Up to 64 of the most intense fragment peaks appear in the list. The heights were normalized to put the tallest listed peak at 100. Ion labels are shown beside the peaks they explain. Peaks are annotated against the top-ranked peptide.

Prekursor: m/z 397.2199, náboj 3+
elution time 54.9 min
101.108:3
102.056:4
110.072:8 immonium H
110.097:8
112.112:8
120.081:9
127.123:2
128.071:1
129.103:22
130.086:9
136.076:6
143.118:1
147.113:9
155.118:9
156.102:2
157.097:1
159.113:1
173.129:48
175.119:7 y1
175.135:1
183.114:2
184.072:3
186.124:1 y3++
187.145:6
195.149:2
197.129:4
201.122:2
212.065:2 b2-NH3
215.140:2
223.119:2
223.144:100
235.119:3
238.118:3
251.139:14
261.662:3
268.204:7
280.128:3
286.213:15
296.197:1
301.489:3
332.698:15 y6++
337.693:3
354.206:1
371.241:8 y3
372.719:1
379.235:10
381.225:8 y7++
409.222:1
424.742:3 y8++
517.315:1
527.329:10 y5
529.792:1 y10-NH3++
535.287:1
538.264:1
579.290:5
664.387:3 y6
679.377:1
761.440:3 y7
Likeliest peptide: NNLSPHGVPVR
Match confidence: 99%
Explained intensity: 17% | Measured neutral mass: 1188.638 Da | Stretches of unproven order: N1-L3, G7-V8, P9-V10

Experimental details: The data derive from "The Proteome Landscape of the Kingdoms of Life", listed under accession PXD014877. Sample conditions: organism: Gallus gallus; fraction: high-pH fraction 7. Protease for the digest: trypsin. The peptide ions were fragmented by HCD; the mass spectrometer was Q Exactive.